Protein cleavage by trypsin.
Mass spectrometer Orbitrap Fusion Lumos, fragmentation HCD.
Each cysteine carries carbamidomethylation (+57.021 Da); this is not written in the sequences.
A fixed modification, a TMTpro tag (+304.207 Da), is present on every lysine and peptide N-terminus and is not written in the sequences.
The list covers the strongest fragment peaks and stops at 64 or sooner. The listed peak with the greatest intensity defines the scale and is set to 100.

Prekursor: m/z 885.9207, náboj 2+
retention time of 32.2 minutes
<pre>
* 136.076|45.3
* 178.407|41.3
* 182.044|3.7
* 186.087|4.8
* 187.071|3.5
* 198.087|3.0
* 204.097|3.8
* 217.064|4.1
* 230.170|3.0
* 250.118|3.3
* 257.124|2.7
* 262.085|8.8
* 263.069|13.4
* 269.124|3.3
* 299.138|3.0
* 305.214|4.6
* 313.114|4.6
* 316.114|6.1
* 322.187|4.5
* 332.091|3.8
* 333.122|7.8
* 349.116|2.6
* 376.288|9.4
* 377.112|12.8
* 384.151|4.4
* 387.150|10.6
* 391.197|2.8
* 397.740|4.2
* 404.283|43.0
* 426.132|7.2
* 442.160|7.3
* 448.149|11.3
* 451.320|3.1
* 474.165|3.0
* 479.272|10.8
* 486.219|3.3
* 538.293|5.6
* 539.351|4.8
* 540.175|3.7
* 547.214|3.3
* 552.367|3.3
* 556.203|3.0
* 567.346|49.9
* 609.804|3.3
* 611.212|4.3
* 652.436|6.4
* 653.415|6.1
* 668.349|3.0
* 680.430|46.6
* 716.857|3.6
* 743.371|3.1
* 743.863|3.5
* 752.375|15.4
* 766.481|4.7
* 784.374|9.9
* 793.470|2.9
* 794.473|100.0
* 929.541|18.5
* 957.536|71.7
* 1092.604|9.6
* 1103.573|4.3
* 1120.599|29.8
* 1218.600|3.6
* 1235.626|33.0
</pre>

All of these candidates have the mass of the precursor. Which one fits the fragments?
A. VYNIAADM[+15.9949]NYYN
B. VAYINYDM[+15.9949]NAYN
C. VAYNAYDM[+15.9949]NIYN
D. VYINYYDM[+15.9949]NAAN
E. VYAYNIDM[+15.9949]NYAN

Answer: D
The matched b and y ions number 3 for A, 1 for B, 1 for C, 8 for D and 3 for E.

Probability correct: 0.99
What each peak is: 204.097 -> y2; 404.283 -> b1; 567.346 -> b2; 680.430 -> b3; 794.473 -> b4; 957.536 -> b5; 1120.599 -> b6; 1235.626 -> b7; 186.087 -> y2-H2O; 187.071 -> y2-NH3; 257.124 -> y3-H2O; 1103.573 -> b6-NH3; 1218.600 -> b7-NH3; 376.288 -> a1; 539.351 -> a2; 652.436 -> a3; 766.481 -> a4; 929.541 -> a5; 1092.604 -> a6; 262.085 -> int. M[+15.9949]N; 263.069 -> int. DM[+15.9949]; 333.122 -> int. M[+15.9949]NA; 377.112 -> int. DM[+15.9949]N; 391.197 -> int. YIN; 426.132 -> int. YDM[+15.9949]; 442.160 -> int. YYD; 448.149 -> int. DM[+15.9949]NA; 540.175 -> int. YDM[+15.9949]N; 556.203 -> int. NYYD; 136.076 -> immonium Y; 305.214 -> intact tag